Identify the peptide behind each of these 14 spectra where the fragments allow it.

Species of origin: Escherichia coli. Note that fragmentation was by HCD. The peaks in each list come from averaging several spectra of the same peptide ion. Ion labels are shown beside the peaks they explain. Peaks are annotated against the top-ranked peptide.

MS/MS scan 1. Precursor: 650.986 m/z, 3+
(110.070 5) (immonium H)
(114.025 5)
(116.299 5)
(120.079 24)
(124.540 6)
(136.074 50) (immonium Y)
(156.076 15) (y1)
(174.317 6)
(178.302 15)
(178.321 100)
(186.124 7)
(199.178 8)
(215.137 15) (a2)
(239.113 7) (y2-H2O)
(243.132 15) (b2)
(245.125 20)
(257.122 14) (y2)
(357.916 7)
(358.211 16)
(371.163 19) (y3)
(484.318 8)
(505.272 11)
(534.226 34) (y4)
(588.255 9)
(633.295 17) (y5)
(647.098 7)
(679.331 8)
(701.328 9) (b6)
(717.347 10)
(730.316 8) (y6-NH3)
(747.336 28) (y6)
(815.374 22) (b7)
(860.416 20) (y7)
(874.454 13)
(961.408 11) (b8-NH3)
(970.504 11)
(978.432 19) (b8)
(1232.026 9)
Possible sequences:
1. IEESEINYLLNVYNTH | 0.99
Organism: Escherichia coli

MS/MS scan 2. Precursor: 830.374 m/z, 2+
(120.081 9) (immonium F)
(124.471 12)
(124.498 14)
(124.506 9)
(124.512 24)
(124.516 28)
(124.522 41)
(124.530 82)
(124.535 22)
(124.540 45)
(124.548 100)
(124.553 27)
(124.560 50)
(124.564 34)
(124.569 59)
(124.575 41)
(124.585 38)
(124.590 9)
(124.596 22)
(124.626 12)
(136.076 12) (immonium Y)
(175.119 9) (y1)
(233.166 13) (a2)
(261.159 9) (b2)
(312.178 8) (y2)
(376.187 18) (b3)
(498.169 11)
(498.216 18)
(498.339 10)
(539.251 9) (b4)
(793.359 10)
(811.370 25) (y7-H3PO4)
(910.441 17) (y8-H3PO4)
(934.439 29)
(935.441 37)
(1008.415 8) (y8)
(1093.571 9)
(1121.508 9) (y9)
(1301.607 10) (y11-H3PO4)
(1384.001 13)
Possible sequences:
1. IFDYLVSS[Phospho]DVEHR | 0.50
2. IFDYLVS[Phospho]SDVEHR | 0.45
Positional isomers that this scan does not fully resolve.
Organism: Escherichia coli

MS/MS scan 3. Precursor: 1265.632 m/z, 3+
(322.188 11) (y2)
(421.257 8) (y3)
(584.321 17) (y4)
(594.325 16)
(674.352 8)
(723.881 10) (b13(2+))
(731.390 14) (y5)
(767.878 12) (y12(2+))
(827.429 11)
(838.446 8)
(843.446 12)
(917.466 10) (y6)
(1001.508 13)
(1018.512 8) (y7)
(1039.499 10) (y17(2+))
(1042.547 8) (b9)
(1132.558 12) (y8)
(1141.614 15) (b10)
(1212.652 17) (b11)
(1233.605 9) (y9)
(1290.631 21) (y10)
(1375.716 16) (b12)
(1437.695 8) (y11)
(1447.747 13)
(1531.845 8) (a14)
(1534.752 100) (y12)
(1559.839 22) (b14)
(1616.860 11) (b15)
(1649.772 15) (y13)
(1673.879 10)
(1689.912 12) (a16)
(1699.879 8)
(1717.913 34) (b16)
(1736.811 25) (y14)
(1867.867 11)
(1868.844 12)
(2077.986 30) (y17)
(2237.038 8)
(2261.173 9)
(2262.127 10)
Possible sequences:
1. IRVGMTQQQVAYALGTPLMSDPFGTNTWFYVFR | 0.99
Organism: Escherichia coli

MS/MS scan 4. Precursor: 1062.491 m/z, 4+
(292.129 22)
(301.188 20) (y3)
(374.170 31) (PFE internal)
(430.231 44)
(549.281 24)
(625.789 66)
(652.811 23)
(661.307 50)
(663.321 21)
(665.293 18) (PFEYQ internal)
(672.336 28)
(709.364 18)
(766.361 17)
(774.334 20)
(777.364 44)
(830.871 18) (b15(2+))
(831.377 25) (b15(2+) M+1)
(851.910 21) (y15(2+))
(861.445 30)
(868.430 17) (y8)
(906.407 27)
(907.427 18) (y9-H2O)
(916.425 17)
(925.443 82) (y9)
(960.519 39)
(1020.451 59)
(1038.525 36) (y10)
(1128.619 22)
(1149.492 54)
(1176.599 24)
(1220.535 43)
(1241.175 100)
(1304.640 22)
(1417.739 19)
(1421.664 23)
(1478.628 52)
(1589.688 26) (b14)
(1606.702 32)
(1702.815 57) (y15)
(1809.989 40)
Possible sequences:
1. IGSDEMWDRAEADLAVALEEN[Deamidated]N[Deamidated]IPFEYQLGEGAFYGPK | 0.60

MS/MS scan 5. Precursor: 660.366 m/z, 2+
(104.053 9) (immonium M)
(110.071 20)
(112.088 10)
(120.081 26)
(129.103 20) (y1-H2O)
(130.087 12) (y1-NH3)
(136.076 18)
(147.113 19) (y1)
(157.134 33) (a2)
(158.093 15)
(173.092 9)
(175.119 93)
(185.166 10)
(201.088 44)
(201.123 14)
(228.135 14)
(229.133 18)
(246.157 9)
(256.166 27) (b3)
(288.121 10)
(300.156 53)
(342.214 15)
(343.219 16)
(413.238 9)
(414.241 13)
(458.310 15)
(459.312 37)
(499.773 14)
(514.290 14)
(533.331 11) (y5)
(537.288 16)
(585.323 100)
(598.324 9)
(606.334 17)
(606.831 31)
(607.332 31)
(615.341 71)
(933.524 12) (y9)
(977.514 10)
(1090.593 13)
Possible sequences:
1. IAAMSEALTLATK | 0.90
Organism: Escherichia coli

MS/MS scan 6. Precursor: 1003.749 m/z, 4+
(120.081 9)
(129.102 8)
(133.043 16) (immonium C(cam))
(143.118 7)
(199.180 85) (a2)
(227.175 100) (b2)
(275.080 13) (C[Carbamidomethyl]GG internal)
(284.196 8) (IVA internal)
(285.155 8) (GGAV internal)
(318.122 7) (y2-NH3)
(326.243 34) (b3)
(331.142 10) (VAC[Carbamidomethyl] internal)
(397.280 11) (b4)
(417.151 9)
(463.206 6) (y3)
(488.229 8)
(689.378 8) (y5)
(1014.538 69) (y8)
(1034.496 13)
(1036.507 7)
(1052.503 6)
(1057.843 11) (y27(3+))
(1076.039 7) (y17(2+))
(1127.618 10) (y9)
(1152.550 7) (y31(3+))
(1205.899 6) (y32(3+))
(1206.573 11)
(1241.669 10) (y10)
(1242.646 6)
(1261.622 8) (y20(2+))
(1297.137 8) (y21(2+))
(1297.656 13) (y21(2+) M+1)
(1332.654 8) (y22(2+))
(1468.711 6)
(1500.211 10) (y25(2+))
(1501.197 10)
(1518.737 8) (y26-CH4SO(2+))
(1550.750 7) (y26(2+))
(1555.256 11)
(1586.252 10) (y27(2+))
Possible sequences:
1. IIVAC[Carbamidomethyl]GGAVATSTM[Oxidation]AAEEIKELC[Carbamidomethyl]QNHNIPVELIQC[Carbamidomethyl]R | 0.90
Organism: Escherichia coli

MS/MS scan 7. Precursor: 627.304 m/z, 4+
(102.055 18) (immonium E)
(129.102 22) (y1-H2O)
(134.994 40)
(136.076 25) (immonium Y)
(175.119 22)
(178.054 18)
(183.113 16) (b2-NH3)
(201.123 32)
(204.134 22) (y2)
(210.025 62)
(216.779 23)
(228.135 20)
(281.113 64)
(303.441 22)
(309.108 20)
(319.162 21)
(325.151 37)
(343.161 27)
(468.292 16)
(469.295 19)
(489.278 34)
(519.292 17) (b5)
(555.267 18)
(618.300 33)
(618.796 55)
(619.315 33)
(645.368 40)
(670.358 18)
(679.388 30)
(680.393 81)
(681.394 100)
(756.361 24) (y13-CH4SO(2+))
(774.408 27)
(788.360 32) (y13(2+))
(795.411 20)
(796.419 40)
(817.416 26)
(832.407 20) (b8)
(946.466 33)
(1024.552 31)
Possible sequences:
1. KAGYVPESVPLEHHM[Oxidation]FGM[Oxidation]M[Oxidation]LGK | 0.60

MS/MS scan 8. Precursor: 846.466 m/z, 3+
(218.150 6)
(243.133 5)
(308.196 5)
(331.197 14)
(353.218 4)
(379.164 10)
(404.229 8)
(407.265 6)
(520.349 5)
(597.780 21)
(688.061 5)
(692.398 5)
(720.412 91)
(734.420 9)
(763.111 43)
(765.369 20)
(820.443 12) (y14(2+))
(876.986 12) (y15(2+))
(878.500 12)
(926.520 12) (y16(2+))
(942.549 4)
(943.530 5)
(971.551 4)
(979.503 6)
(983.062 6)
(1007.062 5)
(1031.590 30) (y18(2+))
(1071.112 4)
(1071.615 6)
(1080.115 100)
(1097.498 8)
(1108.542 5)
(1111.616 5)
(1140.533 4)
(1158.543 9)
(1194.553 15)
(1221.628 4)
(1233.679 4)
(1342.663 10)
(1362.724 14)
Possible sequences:
1. IC[Carbamidomethyl]TTLPVILPEPETIMTVTRPR | 0.60

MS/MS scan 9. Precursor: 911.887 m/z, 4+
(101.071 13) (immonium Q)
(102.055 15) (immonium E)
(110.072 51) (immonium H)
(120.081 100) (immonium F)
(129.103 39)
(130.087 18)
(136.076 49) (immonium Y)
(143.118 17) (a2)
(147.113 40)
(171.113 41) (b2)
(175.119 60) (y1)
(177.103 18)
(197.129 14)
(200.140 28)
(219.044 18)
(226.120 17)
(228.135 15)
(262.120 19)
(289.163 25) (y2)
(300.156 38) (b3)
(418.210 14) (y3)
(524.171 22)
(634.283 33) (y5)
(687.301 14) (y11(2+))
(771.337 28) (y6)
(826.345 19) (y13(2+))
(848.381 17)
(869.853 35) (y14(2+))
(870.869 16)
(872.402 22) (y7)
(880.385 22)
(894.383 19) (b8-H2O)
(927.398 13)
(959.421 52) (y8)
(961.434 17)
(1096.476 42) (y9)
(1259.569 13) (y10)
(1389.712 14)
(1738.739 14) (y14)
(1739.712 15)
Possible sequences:
1. IGEMSQEHQTDFAGFN[Deamidated]ISYDNYHSTHSEENR | 0.90
Organism: Escherichia coli

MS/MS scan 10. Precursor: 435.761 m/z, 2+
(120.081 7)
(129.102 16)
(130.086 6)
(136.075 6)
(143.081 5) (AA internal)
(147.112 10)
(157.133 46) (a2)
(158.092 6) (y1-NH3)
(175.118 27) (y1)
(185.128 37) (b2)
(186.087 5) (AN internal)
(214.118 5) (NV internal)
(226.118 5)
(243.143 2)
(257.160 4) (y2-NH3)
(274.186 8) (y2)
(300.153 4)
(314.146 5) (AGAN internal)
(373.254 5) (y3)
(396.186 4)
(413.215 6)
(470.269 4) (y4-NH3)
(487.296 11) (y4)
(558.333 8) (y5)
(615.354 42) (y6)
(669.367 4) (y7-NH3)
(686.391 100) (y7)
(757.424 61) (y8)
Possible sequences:
1. IAAGANVVR | 0.99
Organism: Escherichia coli

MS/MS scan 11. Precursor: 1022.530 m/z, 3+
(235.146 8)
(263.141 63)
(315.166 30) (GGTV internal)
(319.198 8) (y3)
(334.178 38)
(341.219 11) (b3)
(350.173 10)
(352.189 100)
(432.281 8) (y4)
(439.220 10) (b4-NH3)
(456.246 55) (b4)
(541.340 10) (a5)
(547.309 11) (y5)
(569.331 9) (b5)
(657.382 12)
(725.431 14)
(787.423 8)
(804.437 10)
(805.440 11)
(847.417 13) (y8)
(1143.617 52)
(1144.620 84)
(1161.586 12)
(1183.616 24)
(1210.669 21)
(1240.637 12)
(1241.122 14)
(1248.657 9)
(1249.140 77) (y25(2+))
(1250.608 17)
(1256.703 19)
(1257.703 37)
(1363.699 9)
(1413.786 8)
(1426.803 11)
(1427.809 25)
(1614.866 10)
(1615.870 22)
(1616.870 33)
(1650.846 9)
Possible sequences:
1. INLDIPGAVAQALREDLGGTVDANN[Deamidated]DITAK | 0.40
2. INLDIPGAVAQALREDLGGTVDAN[Deamidated]NDITAK | 0.20
Positional isomers that this scan does not fully resolve.

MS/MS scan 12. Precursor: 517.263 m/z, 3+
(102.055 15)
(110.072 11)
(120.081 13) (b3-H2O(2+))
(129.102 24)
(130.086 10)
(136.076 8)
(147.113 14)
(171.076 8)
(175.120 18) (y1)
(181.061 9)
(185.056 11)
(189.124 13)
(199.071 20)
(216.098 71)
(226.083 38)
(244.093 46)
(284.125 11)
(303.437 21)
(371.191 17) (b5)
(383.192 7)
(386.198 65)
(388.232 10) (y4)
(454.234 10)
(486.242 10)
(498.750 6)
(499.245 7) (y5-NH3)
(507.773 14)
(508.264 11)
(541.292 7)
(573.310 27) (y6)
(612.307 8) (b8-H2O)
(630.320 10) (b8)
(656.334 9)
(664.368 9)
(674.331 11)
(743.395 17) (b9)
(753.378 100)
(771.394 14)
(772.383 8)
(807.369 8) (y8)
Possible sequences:
1. KAGGGSATLSM[Oxidation]GQAAAR | 0.90
Organism: Escherichia coli

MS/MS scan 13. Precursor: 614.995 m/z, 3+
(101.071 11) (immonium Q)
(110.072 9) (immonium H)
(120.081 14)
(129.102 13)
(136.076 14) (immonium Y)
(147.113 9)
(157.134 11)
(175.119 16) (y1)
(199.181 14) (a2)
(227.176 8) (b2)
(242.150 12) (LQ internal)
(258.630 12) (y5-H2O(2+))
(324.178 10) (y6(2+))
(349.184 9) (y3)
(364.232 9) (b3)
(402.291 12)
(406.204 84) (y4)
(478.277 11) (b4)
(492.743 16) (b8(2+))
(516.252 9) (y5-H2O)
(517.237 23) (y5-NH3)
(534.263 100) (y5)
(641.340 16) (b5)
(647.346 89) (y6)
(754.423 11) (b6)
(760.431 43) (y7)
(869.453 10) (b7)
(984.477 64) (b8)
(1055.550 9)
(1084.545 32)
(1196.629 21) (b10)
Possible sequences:
1. IIHNYLDDVLLQGSSR | 0.99

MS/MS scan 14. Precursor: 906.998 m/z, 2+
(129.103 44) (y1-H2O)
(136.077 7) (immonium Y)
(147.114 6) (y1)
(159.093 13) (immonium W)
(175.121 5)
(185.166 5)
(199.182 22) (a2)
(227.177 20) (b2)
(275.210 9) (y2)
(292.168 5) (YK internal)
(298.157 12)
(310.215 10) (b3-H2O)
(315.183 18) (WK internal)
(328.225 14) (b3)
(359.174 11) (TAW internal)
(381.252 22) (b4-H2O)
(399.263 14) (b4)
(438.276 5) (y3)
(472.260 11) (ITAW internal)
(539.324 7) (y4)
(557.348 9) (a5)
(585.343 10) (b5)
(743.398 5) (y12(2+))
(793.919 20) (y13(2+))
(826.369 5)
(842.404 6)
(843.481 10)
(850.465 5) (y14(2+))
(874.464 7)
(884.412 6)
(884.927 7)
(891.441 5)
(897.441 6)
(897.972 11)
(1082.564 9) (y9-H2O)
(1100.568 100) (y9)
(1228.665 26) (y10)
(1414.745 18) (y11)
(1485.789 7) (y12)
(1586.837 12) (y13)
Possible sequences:
1. IITAWKPSTFETYKK | 0.99